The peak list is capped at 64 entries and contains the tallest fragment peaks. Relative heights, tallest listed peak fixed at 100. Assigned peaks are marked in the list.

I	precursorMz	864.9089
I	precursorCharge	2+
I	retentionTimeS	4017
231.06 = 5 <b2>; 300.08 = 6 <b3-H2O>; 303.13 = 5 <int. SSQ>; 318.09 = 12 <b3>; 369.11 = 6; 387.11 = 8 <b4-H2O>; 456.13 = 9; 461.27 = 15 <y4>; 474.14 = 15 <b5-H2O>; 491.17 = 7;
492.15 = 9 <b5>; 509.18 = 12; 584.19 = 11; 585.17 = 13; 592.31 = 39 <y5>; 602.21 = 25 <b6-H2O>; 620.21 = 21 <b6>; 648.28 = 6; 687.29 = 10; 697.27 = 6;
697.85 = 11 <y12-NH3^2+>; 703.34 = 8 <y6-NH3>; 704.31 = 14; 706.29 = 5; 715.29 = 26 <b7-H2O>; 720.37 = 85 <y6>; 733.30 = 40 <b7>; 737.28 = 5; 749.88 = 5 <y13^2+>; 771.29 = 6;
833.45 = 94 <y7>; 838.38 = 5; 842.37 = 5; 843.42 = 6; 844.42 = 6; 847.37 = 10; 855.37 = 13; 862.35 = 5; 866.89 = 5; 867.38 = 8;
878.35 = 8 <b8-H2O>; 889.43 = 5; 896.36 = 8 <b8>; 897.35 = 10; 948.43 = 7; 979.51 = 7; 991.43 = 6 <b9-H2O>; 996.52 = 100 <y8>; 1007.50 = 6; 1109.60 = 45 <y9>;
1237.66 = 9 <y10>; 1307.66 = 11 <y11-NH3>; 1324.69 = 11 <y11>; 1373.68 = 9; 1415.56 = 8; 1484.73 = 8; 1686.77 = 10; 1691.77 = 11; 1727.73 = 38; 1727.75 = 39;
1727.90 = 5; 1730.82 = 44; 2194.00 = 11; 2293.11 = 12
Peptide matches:
1. DDSSSQLYLQMNSLK 0.99
Calculated monoisotopic mass: 1727.8036 Da
Error: -0.2 ppm
Cleavages seen: 10 of 14
Precursor neutral mass: 1727.803 Da
Order not shown by the fragments: N12-K15

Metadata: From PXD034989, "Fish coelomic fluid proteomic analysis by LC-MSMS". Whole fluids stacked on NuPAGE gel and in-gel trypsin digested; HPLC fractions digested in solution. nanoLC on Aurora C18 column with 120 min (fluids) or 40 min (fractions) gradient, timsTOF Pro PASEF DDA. Digestion was done with trypsin. Recorded on timsTOF Pro.